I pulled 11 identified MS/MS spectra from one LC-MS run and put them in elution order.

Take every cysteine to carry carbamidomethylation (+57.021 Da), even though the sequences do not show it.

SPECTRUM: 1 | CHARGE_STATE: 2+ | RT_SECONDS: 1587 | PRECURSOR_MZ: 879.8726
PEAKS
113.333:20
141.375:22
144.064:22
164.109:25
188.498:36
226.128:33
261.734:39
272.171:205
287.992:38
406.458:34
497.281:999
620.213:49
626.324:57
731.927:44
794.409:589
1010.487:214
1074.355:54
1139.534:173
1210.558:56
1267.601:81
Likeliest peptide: SSDSDGAEESPAEPGAPR
Estimated probability: 0.90
Fragment annotation:
272.17,y2
497.28,y5
626.32,y6
794.41,y8
1010.49,y10
1139.53,y11
1210.56,y12
1267.60,y13
620.21,b7

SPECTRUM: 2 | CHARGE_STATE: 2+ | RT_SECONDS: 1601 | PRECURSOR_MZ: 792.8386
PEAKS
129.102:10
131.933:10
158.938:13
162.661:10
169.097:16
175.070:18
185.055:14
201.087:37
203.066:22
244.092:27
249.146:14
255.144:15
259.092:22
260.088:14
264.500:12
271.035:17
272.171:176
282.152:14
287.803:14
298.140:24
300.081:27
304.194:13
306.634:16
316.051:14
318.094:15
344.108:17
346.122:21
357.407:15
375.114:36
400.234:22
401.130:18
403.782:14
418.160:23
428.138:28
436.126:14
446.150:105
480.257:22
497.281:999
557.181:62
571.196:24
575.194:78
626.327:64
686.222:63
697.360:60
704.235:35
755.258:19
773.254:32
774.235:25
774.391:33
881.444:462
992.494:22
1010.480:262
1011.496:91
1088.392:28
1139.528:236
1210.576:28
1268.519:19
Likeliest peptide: DSDGAEESPAEPGAPR
Estimated probability: 0.99
Fragment annotation:
272.17,y2
400.23,y4
497.28,y5
626.33,y6
697.36,y7
881.44,y9
1010.48,y10
1139.53,y11
1210.58,y12
203.07,b2
318.09,b3
375.11,b4
446.15,b5
575.19,b6
704.24,b7
1088.39,b11
255.14,y2-NH3
480.26,y5-NH3
185.06,b2-H2O
300.08,b3-H2O
428.14,b5-H2O
557.18,b6-H2O
686.22,b7-H2O
773.25,b8-H2O
175.07,a2
169.10,int PA
201.09,int AE
244.09,int DGA
259.09,int EE
260.09,int SDG
298.14,int PAE
346.12,int EES

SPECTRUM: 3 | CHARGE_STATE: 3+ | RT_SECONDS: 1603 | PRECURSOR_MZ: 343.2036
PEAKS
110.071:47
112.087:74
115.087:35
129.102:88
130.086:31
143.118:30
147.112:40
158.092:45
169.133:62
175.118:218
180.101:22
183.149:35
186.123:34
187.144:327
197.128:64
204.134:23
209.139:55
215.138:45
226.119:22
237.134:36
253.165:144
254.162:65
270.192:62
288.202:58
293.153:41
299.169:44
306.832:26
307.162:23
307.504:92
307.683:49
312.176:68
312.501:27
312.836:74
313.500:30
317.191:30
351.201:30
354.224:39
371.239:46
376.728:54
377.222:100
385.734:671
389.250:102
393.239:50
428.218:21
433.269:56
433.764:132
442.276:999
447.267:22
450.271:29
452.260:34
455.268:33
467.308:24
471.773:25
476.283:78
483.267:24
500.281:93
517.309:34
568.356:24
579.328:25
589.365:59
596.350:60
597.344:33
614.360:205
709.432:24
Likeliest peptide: (carb)-TLRPQTLR
Estimated probability: 0.99
Fragment annotation:
175.12,y1
288.20,y2
389.25,y3
517.31,y4
614.36,y5
307.68,y5++
385.73,y6++
442.28,y7++
158.09,y1-NH3
270.19,y2-H2O
371.24,y3-H2O
186.12,y3-H2O++
500.28,y4-NH3
596.35,y5-H2O
299.17,y5-NH3++
376.73,y6-H2O++
377.22,y6-NH3++
433.27,y7-H2O++
433.76,y7-NH3++
187.14,int TL-CO
197.13,int TL-H2O
215.14,int TL
226.12,int PQ
254.16,int RP
483.27,int RPQT
112.09,Imm-R-NH3

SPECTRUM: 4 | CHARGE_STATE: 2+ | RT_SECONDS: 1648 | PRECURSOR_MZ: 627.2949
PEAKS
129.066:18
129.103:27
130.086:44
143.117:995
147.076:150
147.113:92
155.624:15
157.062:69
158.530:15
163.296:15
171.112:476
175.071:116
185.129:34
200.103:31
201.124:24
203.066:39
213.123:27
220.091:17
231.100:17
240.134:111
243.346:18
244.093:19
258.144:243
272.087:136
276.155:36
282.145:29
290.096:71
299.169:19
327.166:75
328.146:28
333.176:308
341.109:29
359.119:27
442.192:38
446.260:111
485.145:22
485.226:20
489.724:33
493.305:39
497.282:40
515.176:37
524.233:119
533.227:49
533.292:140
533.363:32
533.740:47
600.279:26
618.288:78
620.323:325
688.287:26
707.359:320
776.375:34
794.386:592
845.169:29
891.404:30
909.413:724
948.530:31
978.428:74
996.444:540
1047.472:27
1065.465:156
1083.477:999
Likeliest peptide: GLSSDSSSSLGEK
Estimated probability: 0.99
Fragment annotation:
147.11,y1
276.16,y2
333.18,y3
446.26,y4
533.29,y5
620.32,y6
707.36,y7
794.39,y8
909.41,y9
996.44,y10
1083.48,y11
171.11,b2
258.14,b3
978.43,b11
129.10,y1-H2O
130.09,y1-NH3
776.38,y8-H2O
891.40,y9-H2O
489.72,y10-H2O++
1065.47,y11-H2O
240.13,b3-H2O
327.17,b4-H2O
442.19,b5-H2O
143.12,a2
618.29,p-H2O++
147.08,int SS-CO
157.06,int SS-H2O
175.07,int SS
201.12,int LS
203.07,int SD
272.09,int SSD-H2O
290.10,int SSD

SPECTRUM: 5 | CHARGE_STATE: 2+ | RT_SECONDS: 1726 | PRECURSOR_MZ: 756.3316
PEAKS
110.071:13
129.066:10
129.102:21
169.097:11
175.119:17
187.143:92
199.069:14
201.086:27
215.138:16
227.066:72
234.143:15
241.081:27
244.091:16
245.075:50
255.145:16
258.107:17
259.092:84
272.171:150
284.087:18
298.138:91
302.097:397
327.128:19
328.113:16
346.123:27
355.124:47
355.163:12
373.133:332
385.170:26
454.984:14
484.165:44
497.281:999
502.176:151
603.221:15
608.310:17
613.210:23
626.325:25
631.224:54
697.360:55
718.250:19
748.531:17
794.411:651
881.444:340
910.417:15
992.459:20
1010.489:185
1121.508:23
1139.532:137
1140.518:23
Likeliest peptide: (ac)-SDGAEESPAEPGAPR
Estimated probability: 0.99
Fragment annotation:
175.12,y1
272.17,y2
497.28,y5
626.33,y6
697.36,y7
794.41,y8
881.44,y9
1010.49,y10
1139.53,y11
245.08,b2
302.10,b3
373.13,b4
502.18,b5
631.22,b6
718.25,b7
255.15,y2-NH3
608.31,y6-H2O
1121.51,y11-H2O
227.07,b2-H2O
284.09,b3-H2O
355.12,b4-H2O
484.17,b5-H2O
613.21,b6-H2O
603.22,a6
129.07,int GA
169.10,int PA
201.09,int AE
241.08,int EE-H2O
244.09,int DGA
258.11,int GAE
259.09,int EE
298.14,int PAE
328.11,int EES-H2O
346.12,int EES
355.16,int AEPG
385.17,int ESPA

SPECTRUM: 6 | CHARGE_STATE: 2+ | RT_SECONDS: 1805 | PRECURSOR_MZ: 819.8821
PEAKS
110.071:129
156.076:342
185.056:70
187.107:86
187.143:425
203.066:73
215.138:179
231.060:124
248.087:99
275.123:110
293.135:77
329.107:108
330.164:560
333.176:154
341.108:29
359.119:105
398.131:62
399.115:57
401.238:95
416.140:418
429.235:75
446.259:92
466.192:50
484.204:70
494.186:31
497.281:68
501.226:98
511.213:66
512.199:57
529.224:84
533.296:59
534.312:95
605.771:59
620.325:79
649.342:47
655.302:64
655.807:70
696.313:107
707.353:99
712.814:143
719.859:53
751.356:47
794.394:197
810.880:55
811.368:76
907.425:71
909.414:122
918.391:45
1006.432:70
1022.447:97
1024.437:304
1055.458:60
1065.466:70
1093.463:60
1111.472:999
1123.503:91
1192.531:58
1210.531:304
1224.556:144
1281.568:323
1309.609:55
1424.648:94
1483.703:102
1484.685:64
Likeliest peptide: TLDVSTDEEDKIHH
Estimated probability: 0.99
Fragment annotation:
156.08,y1
293.14,y2
534.31,y4
649.34,y5
907.43,y7
1022.45,y8
1123.50,y9
1210.53,y10
605.77,y10++
1309.61,y11
655.30,y11++
1424.65,y12
712.81,y12++
215.14,b2
330.16,b3
429.24,b4
1483.70,b13
275.12,y2-H2O
1192.53,y10-H2O
187.14,a2
401.24,a4
810.88,p-H2O++
811.37,p-NH3++
110.07,Imm-H
655.81,y11++ M+1

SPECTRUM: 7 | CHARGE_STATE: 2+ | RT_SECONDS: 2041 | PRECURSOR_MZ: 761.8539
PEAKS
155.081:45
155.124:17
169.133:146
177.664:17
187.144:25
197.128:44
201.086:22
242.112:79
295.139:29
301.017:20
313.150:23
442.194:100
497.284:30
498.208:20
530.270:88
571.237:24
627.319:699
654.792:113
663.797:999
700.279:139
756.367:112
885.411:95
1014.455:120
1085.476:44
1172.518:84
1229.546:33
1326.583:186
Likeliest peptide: PVPGSAEEEPPSGGGR
Estimated probability: 0.99
Fragment annotation:
530.27,y6
627.32,y7
756.37,y8
885.41,y9
1014.46,y10
1085.48,y11
1172.52,y12
1229.55,y13
1326.58,y14
663.80,y14++
197.13,b2
654.79,y14-H2O++
169.13,a2
155.08,int PG
201.09,int AE
242.11,int PGS
313.15,int PGSA
442.19,int PGSAE
571.24,int PGSAEE

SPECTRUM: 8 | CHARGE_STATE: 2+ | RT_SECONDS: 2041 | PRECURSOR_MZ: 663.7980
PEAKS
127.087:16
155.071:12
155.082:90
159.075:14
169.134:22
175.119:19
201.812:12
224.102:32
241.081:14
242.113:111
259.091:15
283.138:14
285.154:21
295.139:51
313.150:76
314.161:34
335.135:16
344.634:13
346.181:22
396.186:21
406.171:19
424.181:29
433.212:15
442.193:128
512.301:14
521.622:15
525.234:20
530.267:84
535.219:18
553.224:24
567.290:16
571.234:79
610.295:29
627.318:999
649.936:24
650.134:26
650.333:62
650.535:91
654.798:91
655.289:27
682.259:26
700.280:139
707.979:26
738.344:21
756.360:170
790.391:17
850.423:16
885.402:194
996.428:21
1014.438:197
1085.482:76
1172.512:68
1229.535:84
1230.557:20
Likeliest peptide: PGSAEEEPPSGGGR
Estimated probability: 0.99
Fragment annotation:
175.12,y1
346.18,y4
433.21,y5
530.27,y6
627.32,y7
314.16,y7++
756.36,y8
885.40,y9
1014.44,y10
1085.48,y11
1172.51,y12
1229.54,y13
155.08,b2
242.11,b3
313.15,b4
442.19,b5
571.23,b6
700.28,b7
610.30,y7-NH3
738.34,y8-H2O
996.43,y10-H2O
224.10,b3-H2O
295.14,b4-H2O
424.18,b5-H2O
553.22,b6-H2O
682.26,b7-H2O
127.09,a2
285.15,a4
654.80,p-H2O++
655.29,p-NH3++
159.08,int SA
241.08,int EE-H2O
259.09,int EE
396.19,int PPSGG

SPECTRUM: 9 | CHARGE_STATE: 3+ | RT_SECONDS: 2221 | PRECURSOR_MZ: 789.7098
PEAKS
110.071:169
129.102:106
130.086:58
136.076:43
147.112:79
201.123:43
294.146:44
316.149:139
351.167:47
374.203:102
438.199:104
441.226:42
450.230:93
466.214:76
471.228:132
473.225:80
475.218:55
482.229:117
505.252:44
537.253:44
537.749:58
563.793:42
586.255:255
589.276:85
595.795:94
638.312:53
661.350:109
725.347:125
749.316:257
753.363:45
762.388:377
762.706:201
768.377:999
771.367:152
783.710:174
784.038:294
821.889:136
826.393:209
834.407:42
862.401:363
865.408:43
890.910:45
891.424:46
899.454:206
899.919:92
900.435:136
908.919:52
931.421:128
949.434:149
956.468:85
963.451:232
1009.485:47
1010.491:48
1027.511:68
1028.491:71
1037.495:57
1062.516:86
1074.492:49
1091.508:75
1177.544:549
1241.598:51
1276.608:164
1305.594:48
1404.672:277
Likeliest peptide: RAQDDYISLDVQHTSSISGM(ox)K
Estimated probability: 0.99
Fragment annotation:
147.11,y1
294.15,y2
351.17,y3
438.20,y4
638.31,y6
725.35,y7
826.39,y8
963.45,y9
482.23,y9++
1091.51,y10
595.80,y11++
1305.59,y12
753.36,y14++
471.23,b4
586.26,b5
749.32,b6
862.40,b7
949.43,b8
475.22,b8++
1062.52,b9
1177.54,b10
589.28,b10++
1276.61,b11
1404.67,b12
771.37,b13++
821.89,b14++
865.41,b15++
908.92,b16++
1037.50,b19++
129.10,y1-H2O
130.09,y1-NH3
374.20,y4-CH4SO
661.35,y7-CH4SO
899.45,y9-CH4SO
450.23,y9-CH4SO++
473.23,y9-H2O++
1027.51,y10-CH4SO
1074.49,y10-NH3
537.25,y10-H2O++
537.75,y10-NH3++
563.79,y11-CH4SO++
1241.60,y12-CH4SO
931.42,b8-H2O
466.21,b8-H2O++
899.92,b16-H2O++
956.47,b17-H2O++
1028.49,b19-H2O++
834.41,a7
768.38,p-CH4SO+++
783.71,p-H2O+++
784.04,p-NH3+++
201.12,int IS
316.15,int SLD
110.07,Imm-H
136.08,Imm-Y

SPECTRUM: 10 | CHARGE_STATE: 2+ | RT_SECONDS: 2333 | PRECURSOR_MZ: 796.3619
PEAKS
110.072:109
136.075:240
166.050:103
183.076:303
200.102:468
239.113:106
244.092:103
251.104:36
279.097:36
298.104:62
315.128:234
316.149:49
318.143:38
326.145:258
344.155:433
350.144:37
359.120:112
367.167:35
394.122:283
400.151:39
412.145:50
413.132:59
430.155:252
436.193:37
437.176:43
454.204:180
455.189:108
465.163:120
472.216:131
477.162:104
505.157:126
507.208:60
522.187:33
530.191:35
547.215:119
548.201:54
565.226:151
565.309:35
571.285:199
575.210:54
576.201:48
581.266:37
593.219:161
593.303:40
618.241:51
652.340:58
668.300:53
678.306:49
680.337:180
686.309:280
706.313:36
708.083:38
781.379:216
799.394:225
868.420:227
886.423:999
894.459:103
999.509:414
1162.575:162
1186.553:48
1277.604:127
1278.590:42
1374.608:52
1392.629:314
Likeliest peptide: AQDDYISLDVQHTS
Estimated probability: 0.99
Fragment annotation:
344.16,y3
472.22,y4
571.29,y5
686.31,y6
799.39,y7
886.42,y8
999.51,y9
1162.58,y10
1277.60,y11
1392.63,y12
200.10,b2
315.13,b3
430.16,b4
593.22,b5
706.31,b6
326.15,y3-H2O
454.20,y4-H2O
455.19,y4-NH3
668.30,y6-H2O
781.38,y7-H2O
868.42,y8-H2O
1374.61,y12-H2O
183.08,b2-NH3
298.10,b3-NH3
412.15,b4-H2O
413.13,b4-NH3
575.21,b5-H2O
576.20,b5-NH3
565.23,a5
678.31,a6
239.11,int HT
244.09,int QD
251.10,int DY-CO
279.10,int DY
316.15,int SLD
359.12,int QDD
394.12,int DDY
507.21,int DDYI
110.07,Imm-H
136.08,Imm-Y

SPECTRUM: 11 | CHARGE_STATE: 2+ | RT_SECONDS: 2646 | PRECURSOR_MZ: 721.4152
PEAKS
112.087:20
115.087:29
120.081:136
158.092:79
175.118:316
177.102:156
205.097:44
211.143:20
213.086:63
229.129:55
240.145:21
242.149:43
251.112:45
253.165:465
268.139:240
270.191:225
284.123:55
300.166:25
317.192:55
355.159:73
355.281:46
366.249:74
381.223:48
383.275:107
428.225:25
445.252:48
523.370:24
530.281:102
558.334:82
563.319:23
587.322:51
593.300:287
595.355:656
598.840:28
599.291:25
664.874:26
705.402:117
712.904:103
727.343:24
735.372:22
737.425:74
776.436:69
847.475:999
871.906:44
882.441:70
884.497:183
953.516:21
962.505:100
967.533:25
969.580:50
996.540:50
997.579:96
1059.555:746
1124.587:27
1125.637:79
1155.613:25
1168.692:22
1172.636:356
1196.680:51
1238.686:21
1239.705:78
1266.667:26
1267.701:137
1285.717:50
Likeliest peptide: (ac)-VKIPDAAFIQAAR
Estimated probability: 0.90
Fragment annotation:
175.12,y1
317.19,y3
445.25,y4
558.33,y5
705.40,y6
776.44,y7
847.48,y8
962.51,y9
1059.56,y10
530.28,y10++
1172.64,y11
595.36,b5
737.43,b7
884.50,b8
997.58,b9
1125.64,b10
563.32,b10++
1196.68,b11
598.84,b11++
1267.70,b12
158.09,y1-NH3
229.13,y2-NH3
300.17,y3-NH3
428.23,y4-NH3
1155.61,y11-NH3
969.58,a9
1239.71,a12
712.90,p-NH3++
211.14,int IP
213.09,int PD
242.15,int IQ
284.12,int PDA
355.16,int PDAA
112.09,Imm-R-NH3
120.08,Imm-F

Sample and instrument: Biological source: Homo sapiens. MS2 fragmentation method: HCD.